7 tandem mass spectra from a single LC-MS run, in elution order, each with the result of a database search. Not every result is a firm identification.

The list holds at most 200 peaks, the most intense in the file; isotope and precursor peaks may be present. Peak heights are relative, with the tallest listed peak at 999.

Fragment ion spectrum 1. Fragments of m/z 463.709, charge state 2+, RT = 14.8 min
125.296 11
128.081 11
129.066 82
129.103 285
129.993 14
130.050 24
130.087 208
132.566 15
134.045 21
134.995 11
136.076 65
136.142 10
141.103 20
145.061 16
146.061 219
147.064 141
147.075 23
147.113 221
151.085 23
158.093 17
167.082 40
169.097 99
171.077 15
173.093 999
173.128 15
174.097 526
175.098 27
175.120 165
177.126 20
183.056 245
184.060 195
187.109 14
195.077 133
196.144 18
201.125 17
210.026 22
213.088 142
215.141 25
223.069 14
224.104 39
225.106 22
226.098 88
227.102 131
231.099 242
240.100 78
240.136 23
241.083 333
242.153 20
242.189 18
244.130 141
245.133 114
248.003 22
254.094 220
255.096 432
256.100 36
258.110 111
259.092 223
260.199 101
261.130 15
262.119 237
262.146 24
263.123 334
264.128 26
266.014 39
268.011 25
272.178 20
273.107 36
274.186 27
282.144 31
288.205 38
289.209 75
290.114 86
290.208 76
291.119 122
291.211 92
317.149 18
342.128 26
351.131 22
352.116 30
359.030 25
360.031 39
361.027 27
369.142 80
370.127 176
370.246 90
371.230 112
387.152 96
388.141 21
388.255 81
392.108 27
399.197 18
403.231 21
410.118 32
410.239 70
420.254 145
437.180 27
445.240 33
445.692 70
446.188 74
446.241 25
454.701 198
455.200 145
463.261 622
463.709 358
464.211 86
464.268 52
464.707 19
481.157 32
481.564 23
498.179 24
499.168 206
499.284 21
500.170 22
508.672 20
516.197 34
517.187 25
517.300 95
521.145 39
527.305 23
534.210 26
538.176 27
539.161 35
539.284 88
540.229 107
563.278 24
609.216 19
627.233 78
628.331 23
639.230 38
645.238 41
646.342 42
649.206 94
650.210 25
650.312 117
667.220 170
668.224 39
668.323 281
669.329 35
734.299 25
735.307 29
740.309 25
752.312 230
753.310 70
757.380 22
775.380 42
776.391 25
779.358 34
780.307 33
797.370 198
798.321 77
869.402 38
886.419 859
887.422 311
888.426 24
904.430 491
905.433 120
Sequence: EEEEQLK with a sodium ion in place of a proton (+21.982 Da); the site is not settled (prob. 0.90)
Explained peaks: 129.103 [y1-H2O], 130.087 [y1-NH3], 147.113 [y1], 231.099 [a2], 241.083 [b2-H2O], 242.189 [y2-H2O], 259.092 [b2], 260.199 [y2], 370.246 [y3-H2O], 371.230 [y3-NH3], 388.255 [y3], 392.108 [b3-H2O], 410.118 [b3], 454.701 [p-H2O²⁺], 455.200 [p-H2O²⁺ iso1], 463.709 [p²⁺], 464.211 [p²⁺ iso1], 499.284 [y4-H2O], 517.300 [y4], 521.145 [b4-H2O], 538.176 [int EE(na)EQ], 539.161 [b4], 639.230 [a5], 649.206 [b5-H2O], 650.210 [b5-H2O iso1], 650.312 [y5-H2O], 667.220 [b5], 668.224 [b5 iso1], 668.323 [y5], 669.329 [y5 iso1], 752.312 [a6], 753.310 [a6 iso1], 779.358 [y6-H2O], 780.307 [b6], 797.370 [y6]

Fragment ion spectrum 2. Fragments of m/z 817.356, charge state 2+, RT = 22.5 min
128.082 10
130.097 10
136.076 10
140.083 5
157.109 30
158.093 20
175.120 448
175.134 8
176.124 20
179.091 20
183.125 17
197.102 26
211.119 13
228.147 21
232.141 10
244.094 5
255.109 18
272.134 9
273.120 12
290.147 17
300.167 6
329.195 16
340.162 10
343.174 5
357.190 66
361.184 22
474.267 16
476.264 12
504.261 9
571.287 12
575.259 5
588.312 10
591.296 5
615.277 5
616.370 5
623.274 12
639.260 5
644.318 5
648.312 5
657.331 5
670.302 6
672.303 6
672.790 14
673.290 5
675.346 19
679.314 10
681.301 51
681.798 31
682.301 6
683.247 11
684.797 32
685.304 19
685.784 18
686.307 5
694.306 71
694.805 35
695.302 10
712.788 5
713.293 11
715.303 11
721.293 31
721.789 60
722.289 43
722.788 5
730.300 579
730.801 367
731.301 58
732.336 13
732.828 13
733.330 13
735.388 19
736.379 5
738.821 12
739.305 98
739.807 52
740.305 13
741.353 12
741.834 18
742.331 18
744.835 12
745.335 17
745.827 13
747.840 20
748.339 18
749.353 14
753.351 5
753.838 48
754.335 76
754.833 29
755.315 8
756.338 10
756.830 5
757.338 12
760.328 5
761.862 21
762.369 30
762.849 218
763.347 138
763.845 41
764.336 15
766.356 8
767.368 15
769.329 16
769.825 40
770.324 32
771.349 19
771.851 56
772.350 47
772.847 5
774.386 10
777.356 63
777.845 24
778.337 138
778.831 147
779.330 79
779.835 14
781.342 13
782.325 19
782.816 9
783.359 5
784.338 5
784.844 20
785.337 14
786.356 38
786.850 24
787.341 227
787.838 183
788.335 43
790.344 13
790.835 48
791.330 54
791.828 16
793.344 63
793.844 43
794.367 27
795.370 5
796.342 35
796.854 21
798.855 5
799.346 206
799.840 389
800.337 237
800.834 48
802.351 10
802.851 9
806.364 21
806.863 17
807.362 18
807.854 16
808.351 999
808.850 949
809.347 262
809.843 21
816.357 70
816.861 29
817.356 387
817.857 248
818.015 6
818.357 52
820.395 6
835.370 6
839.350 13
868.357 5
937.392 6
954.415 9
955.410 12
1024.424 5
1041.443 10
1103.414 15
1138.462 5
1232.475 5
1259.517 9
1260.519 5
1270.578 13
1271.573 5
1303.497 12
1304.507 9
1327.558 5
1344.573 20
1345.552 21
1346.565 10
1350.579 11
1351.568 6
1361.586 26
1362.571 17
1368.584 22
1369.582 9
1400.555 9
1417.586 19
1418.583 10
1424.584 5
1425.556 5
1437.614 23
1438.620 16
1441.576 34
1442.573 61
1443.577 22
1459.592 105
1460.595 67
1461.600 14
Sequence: RAEFSGEC(cam)SNLADR plus a sodium ion in place of a proton (+21.982 Da), site not determined (prob. 0.90)
Explained peaks: 157.109 [y1-H2O], 158.093 [y1-NH3], 175.120 [y1], 176.124 [y1 iso1], 211.119 [b2-NH3], 228.147 [b2], 272.134 [y2-H2O], 273.120 [y2-NH3], 290.147 [y2], 329.195 [a3], 340.162 [b3-NH3], 343.174 [y3-H2O], 357.190 [b3], 361.184 [y3], 474.267 [y4], 476.264 [a4], 504.261 [b4], 571.287 [y5-NH3], 588.312 [y5], 591.296 [b5], 639.260 [y11²⁺], 648.312 [b6], 657.331 [y6-H2O], 672.790 [b12²⁺], 673.290 [b12²⁺ iso1], 675.346 [y6], 721.293 [b13-H2O²⁺], 721.789 [b13-NH3²⁺], 722.289 [b13-NH3²⁺ iso1], 722.788 [b13-NH3²⁺ iso2], 730.300 [b13²⁺], 730.801 [b13²⁺ iso1], 731.301 [b13²⁺ iso2], 739.305 [y13²⁺], 739.807 [y13²⁺ iso1], 740.305 [y13²⁺ iso2], 799.346 [b7], 808.351 [p-H2O²⁺], 808.850 [p-H2O²⁺ iso1], 809.347 [p-H2O²⁺ iso2], 809.843 [p-H2O²⁺ iso3], 817.356 [p²⁺], 817.857 [p²⁺ iso1], 818.357 [p²⁺ iso2], 835.370 [y7], 1259.517 [y11-H2O], 1260.519 [y11-H2O iso1], 1344.573 [b12], 1441.576 [b13-H2O], 1442.573 [b13-NH3], 1443.577 [b13-NH3 iso1], 1459.592 [b13], 1460.595 [b13 iso1], 1461.600 [b13 iso2]

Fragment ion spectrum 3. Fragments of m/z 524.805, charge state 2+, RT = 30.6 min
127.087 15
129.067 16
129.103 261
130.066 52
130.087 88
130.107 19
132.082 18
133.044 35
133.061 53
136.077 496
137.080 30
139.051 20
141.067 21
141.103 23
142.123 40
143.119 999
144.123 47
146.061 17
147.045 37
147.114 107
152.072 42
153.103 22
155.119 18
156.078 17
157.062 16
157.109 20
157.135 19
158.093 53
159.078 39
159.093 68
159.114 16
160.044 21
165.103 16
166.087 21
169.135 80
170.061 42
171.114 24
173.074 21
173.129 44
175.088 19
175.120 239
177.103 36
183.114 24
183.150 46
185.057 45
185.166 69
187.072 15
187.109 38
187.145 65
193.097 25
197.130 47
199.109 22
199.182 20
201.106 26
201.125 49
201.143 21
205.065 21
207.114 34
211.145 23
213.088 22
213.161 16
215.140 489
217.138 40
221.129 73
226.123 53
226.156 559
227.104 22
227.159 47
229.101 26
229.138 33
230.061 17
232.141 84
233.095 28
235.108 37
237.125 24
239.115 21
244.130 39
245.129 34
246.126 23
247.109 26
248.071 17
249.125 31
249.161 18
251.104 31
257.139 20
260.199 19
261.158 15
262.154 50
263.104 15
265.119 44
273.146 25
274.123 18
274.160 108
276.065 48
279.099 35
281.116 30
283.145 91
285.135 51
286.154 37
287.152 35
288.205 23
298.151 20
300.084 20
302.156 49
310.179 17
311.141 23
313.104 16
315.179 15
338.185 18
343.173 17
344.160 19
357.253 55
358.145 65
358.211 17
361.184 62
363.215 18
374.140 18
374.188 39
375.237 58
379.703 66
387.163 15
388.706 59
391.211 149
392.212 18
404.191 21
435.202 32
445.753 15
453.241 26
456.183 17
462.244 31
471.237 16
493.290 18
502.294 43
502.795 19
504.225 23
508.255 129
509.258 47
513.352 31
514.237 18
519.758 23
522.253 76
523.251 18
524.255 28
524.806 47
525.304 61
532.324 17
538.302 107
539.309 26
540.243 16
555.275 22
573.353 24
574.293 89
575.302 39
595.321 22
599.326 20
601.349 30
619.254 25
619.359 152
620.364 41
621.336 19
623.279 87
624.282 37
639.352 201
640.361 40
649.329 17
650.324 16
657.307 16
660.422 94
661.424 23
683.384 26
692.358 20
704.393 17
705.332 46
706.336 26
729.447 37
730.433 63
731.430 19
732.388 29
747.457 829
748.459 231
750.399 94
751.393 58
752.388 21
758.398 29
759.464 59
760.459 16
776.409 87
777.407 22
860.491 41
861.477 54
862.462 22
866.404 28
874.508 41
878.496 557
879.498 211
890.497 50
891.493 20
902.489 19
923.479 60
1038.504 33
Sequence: (cam)-LMSFRPIK (prob. 0.80)
Explained peaks: 129.103 [y1-H2O], 130.087 [y1-NH3], 130.107 [y1-H2O iso1], 143.119 [a1], 144.123 [a1 iso1], 147.114 [y1], 171.114 [b1], 260.199 [y2], 274.160 [a2], 302.156 [b2], 357.253 [y3], 391.211 [int SFR], 392.212 [int SFR iso1], 513.352 [y4], 522.253 [int MSFR], 523.251 [int MSFR iso1], 524.806 [p²⁺], 525.304 [p²⁺ iso1], 660.422 [y5], 661.424 [y5 iso1], 692.358 [b5], 729.447 [y6-H2O], 730.433 [y6-NH3], 731.430 [y6-NH3 iso1], 747.457 [y6], 748.459 [y6 iso1], 860.491 [y7-H2O], 861.477 [y7-NH3], 874.508 [a7], 878.496 [y7], 879.498 [y7 iso1], 902.489 [b7]

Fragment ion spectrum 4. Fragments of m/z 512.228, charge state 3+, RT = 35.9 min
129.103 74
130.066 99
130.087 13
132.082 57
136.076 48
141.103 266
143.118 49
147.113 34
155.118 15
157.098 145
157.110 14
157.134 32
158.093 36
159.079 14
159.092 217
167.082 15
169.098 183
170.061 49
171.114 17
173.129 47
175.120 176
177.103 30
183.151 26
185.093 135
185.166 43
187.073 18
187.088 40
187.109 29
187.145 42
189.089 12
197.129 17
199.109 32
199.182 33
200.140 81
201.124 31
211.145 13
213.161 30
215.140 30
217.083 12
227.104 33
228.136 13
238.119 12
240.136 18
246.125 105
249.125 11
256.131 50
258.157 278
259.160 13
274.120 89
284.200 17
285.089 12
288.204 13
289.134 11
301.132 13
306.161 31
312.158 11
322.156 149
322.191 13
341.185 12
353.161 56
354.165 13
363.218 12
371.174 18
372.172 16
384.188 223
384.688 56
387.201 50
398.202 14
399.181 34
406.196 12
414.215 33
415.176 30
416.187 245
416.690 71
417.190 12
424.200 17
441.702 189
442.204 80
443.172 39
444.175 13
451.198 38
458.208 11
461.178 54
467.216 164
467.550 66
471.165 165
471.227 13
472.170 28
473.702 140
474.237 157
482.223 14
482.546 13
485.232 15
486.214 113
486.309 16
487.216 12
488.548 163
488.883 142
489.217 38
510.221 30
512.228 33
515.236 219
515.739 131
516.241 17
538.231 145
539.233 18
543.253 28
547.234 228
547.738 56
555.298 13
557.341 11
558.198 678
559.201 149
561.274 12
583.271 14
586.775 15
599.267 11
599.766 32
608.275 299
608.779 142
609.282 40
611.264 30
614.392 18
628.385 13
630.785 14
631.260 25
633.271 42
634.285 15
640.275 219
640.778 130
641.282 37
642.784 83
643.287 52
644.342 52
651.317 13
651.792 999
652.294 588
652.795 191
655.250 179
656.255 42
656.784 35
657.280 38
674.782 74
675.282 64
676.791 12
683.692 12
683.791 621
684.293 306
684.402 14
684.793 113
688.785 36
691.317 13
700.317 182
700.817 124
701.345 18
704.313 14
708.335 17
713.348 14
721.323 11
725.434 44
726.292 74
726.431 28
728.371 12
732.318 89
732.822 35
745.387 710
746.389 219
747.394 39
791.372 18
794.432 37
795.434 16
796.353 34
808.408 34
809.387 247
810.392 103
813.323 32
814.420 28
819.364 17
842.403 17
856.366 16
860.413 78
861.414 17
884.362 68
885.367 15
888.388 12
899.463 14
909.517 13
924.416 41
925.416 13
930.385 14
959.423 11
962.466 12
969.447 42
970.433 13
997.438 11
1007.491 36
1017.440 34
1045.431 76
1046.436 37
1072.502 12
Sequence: APSWFDTGLSEM(ox)R plus a sodium ion in place of a proton (+21.982 Da), site not determined (prob. 0.90)
Explained peaks: 141.103 [a2], 157.110 [y1-H2O], 158.093 [y1-NH3], 159.092 [imm(W)], 169.098 [b2], 175.120 [y1], 228.136 [a3], 238.119 [b3-H2O], 256.131 [b3], 258.157 [y2-CH4SO], 259.160 [y2-CH4SO iso1], 322.156 [y2], 353.161 [int PSW-H2O], 354.165 [int PSW-H2O iso1], 371.174 [int PSW], 387.201 [y3-CH4SO], 424.200 [b4-H2O], 441.702 [y8-CH4SO²⁺], 442.204 [y8-CH4SO²⁺ iso1], 451.198 [y3], 471.165 [int WFD(na)], 472.170 [int WFD(na) iso1], 473.702 [y8²⁺], 474.237 [y4-CH4SO], 488.548 [y12³⁺], 488.883 [y12³⁺ iso1], 489.217 [y12³⁺ iso2], 512.228 [p³⁺], 515.236 [y9-CH4SO²⁺], 515.739 [y9-CH4SO²⁺ iso1], 516.241 [y9-CH4SO²⁺ iso2], 538.231 [y4], 539.233 [y4 iso1], 547.234 [y9²⁺], 547.738 [y9²⁺ iso1], 558.198 [int SWFD(na)], 559.201 [int SWFD(na) iso1], 608.275 [y10-CH4SO²⁺], 608.779 [y10-CH4SO²⁺ iso1], 609.282 [y10-CH4SO²⁺ iso2], 634.285 [y5-NH3], 640.275 [y10²⁺], 640.778 [y10²⁺ iso1], 641.282 [y10²⁺ iso2], 644.342 [y6-CH4SO], 651.317 [y5], 651.792 [y11-CH4SO²⁺], 652.294 [y11-CH4SO²⁺ iso1], 652.795 [y11-CH4SO²⁺ iso2], 655.250 [int PSWFD(na)], 656.255 [int PSWFD(na) iso1], 674.782 [y11-H2O²⁺], 675.282 [y11-H2O²⁺ iso1], 683.791 [y11²⁺], 684.293 [y11²⁺ iso1], 684.793 [y11²⁺ iso2], 691.317 [y6-NH3], 700.317 [y12-CH4SO²⁺], 700.817 [y12-CH4SO²⁺ iso1], 708.335 [y6], 726.292 [b6], 732.318 [y12²⁺], 732.822 [y12²⁺ iso1], 745.387 [y7-CH4SO], 746.389 [y7-CH4SO iso1], 747.394 [y7-CH4SO iso2], 791.372 [y7-H2O], 809.387 [y7], 810.392 [y7 iso1], 856.366 [a8], 884.362 [b8], 885.367 [b8 iso1], 969.447 [a9], 997.438 [b9]

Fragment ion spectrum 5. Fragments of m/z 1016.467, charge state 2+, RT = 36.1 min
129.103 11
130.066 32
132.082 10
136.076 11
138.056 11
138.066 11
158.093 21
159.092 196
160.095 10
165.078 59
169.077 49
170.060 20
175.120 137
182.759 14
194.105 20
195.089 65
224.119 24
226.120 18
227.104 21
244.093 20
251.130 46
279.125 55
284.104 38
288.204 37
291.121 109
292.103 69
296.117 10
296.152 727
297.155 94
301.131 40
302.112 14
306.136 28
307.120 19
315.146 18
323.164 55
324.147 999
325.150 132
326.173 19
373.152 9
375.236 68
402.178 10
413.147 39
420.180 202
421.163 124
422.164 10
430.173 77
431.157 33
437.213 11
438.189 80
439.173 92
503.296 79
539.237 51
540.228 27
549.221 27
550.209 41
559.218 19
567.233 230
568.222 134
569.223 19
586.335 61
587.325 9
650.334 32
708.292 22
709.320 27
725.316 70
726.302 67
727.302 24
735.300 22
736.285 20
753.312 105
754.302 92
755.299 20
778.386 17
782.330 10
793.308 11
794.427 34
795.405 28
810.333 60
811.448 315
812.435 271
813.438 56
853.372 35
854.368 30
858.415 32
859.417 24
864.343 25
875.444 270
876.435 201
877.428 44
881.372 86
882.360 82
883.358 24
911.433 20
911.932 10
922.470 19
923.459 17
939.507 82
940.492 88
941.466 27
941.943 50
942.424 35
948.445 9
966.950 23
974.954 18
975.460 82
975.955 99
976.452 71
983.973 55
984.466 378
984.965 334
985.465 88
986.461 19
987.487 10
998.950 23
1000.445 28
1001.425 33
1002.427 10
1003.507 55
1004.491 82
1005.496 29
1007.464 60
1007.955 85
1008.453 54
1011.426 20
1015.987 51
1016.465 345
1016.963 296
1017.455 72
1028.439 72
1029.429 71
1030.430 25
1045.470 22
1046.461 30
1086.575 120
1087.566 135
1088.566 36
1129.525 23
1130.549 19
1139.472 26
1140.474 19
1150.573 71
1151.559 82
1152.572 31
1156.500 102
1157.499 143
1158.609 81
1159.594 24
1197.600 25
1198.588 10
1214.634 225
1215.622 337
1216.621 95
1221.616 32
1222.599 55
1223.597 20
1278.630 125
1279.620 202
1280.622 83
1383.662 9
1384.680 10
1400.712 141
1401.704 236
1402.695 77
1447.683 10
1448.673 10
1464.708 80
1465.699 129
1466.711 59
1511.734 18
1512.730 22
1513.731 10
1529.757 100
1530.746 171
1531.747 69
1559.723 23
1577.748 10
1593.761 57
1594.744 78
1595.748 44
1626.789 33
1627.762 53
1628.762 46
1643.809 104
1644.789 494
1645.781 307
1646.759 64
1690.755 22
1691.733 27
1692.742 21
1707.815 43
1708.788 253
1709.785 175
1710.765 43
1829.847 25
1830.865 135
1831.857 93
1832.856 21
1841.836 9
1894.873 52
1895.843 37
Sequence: HWNEWGAFQ(deam)PQM(ox)QSLR (prob. 0.65); alternatively HWNEWGAFQPQ(deam)M(ox)QSLR (prob. 0.25)
Explained peaks for the first candidate: 158.093 [y1-NH3], 159.092 [imm(W)], 160.095 [imm(W) iso1], 175.120 [y1], 226.120 [int PQ], 227.104 [int Q(deam)P], 244.093 [int NE], 288.204 [y2], 296.152 [a2], 297.155 [a2 iso1], 301.131 [int WN], 306.136 [b2-H2O], 315.146 [int WGA], 324.147 [b2], 325.150 [b2 iso1], 373.152 [int EWG], 375.236 [y3], 420.180 [b3-H2O], 421.163 [b3-NH3], 422.164 [b3-NH3 iso1], 430.173 [int WNE], 438.189 [b3], 503.296 [y4], 539.237 [a4], 549.221 [b4-H2O], 550.209 [b4-NH3], 567.233 [b4], 586.335 [y5-CH4SO], 650.334 [y5], 725.316 [a5], 735.300 [b5-H2O], 736.285 [b5-NH3], 753.312 [b5], 778.386 [y6], 793.308 [b6-NH3], 810.333 [b6], 811.448 [y7-CH4SO], 858.415 [y7-NH3], 859.417 [y7-NH3 iso1], 864.343 [b7-NH3], 875.444 [y7], 881.372 [b7], 940.492 [y8-CH4SO], 984.466 [p-CH4SO²⁺], 984.965 [p-CH4SO²⁺ iso1], 985.465 [p-CH4SO²⁺ iso2], 1000.445 [a8], 1004.491 [y8], 1005.496 [y8 iso1], 1007.464 [p-H2O²⁺], 1007.955 [p-NH3²⁺], 1008.453 [p-NH3²⁺ iso1], 1011.426 [b8-NH3], 1016.465 [p²⁺], 1016.963 [p²⁺ iso1], 1028.439 [b8], 1139.472 [b9-H2O], 1140.474 [b9-H2O iso1], 1151.559 [y9], 1152.572 [y9 iso1], 1157.499 [b9], 1215.622 [y11-CH4SO], 1216.621 [y11-CH4SO iso1], 1222.599 [y10], 1223.597 [y10 iso1], 1279.620 [y11], 1280.622 [y11 iso1], 1401.704 [y12-CH4SO], 1447.683 [y12-H2O], 1465.699 [y12], 1466.711 [y12 iso1], 1530.746 [y13-CH4SO], 1531.747 [y13-CH4SO iso1], 1594.744 [y13], 1595.748 [y13 iso1], 1644.789 [y14-CH4SO], 1645.781 [y14-CH4SO iso1], 1690.755 [y14-H2O], 1691.733 [y14-NH3], 1692.742 [y14-NH3 iso1], 1708.788 [y14], 1709.785 [y14 iso1], 1830.865 [y15-CH4SO], 1831.857 [y15-CH4SO iso1], 1832.856 [y15-CH4SO iso2], 1894.873 [y15]

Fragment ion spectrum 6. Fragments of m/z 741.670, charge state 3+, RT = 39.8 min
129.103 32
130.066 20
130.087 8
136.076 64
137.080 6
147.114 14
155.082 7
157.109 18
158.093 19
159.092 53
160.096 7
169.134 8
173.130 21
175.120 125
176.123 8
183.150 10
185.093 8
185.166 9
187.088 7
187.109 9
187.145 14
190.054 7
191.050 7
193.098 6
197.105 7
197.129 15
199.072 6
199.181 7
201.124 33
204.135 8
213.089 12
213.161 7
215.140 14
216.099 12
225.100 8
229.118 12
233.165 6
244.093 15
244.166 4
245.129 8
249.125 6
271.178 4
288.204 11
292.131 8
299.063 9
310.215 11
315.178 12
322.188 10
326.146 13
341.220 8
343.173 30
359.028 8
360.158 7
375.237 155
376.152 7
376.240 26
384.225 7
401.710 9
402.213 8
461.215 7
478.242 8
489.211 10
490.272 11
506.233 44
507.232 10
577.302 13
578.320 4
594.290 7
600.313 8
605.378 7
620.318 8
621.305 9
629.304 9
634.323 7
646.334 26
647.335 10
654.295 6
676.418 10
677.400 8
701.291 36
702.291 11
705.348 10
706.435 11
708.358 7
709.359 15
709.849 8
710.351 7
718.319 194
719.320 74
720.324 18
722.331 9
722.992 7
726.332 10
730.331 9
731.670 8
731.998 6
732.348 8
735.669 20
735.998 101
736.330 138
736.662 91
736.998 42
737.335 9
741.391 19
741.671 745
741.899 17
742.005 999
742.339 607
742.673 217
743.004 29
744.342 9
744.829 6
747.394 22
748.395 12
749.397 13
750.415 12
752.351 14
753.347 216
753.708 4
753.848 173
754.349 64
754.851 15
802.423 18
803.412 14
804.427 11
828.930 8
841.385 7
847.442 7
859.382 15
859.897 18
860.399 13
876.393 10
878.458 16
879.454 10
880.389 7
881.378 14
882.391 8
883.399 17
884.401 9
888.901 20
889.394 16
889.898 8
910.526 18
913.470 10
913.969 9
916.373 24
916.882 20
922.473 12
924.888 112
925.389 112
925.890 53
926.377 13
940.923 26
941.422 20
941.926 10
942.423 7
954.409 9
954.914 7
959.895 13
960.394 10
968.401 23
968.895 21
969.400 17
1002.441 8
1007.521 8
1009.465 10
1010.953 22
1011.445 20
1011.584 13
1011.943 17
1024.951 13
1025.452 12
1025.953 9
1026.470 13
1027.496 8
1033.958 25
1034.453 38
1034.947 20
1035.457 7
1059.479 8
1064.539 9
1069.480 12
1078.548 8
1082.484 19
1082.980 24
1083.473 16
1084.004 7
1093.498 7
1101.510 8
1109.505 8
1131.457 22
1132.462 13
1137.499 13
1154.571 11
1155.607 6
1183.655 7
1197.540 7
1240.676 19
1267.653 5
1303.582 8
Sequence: no peptide assigned

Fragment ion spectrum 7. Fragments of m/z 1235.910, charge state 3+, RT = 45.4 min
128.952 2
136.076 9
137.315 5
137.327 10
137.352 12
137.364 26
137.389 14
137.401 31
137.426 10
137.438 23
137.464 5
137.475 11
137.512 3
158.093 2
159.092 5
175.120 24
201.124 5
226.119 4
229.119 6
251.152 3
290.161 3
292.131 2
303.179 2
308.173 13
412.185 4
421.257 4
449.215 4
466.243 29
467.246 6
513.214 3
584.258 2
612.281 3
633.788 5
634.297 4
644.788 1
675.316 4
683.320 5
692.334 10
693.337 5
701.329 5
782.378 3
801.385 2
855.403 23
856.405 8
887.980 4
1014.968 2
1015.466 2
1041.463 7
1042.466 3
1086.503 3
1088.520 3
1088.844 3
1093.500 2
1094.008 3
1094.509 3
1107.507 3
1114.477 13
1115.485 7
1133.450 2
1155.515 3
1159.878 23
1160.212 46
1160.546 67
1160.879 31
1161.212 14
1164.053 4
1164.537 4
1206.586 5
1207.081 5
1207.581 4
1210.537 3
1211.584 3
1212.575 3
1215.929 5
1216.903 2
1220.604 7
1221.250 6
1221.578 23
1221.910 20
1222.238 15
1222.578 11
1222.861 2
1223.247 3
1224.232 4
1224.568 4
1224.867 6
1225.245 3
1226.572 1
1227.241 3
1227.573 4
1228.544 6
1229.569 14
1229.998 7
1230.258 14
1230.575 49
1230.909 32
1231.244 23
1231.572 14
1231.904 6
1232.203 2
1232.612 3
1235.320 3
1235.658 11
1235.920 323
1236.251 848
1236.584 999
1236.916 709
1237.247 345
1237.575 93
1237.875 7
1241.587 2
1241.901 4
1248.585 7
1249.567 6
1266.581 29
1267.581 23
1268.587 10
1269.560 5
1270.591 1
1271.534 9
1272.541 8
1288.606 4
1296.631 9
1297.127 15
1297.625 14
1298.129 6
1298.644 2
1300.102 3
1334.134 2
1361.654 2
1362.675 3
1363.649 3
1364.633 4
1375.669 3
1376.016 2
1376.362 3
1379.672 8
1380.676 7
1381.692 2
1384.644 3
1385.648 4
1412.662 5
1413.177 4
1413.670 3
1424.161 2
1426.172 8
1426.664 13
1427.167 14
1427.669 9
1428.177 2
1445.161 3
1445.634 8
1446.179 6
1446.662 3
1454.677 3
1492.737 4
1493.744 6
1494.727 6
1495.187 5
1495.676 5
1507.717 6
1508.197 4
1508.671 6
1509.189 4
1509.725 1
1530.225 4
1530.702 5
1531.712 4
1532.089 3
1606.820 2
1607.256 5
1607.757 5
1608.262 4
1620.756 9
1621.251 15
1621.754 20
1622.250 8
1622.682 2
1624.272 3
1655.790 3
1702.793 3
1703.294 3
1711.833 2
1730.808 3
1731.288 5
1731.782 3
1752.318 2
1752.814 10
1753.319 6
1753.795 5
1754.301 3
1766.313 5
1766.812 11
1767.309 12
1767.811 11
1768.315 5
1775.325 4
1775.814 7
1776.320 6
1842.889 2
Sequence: no peptide assigned

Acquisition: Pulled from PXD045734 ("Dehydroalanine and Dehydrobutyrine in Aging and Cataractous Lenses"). Species sampled: Homo sapiens. Sample details: material: lens fiber cells; extract: urea-insoluble fraction. Protein digestion was performed with trypsin. Instrument and fragmentation method: Q Exactive, HCD.